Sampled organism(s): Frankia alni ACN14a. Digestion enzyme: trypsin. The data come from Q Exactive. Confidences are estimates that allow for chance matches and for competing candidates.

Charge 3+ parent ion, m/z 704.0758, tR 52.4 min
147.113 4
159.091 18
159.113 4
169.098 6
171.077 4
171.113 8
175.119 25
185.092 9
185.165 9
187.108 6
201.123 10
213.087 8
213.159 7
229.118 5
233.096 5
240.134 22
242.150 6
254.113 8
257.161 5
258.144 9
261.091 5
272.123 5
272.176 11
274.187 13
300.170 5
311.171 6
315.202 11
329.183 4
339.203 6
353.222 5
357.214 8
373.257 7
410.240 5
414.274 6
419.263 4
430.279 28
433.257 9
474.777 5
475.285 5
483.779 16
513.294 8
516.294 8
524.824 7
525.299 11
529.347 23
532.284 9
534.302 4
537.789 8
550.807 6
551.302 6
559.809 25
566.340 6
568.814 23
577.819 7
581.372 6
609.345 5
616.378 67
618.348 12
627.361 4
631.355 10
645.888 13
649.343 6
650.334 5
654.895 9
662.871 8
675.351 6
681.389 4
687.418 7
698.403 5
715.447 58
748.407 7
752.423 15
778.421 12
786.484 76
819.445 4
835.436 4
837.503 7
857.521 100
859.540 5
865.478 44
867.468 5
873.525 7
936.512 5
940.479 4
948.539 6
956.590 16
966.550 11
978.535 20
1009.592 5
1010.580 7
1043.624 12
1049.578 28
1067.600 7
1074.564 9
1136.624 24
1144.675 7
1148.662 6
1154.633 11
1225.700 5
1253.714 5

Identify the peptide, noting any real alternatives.
WLGRPAAITTSVAAVSVGVVR
Probability correct: 0.99

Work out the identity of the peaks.
175.12	y1
274.19	y2
373.26	y3
430.28	y4
529.35	y5
616.38	y6
715.45	y7
786.48	y8
857.52	y9
956.59	y10
1043.62	y11
1144.68	y12
300.17	b2
513.29	b4
681.39	b6
752.42	b7
433.26	b8++
966.55	b9
483.78	b9++
1067.60	b10
534.30	b10++
1154.63	b11
577.82	b11++
1253.71	b12
627.36	b12++
662.87	b13++
257.16	y2-NH3
948.54	b9-H2O
474.78	b9-H2O++
1049.58	b10-H2O
525.30	b10-H2O++
1136.62	b11-H2O
568.81	b11-H2O++
618.35	b12-H2O++
272.18	a2
1225.70	a12
159.11	SV-CO internal
169.10	PA internal
171.11	LG internal
187.11	SV internal
240.13	PAA internal
242.15	VAA internal
329.18	SVAA internal
353.22	PAAI internal
159.09	W immonium
Likely co-fragmented peptide: ASVVALSFVAQSAR (2+), giving b3 258.14, b4 357.21, y5 532.28, y6 631.36, y7 778.42, y9 978.54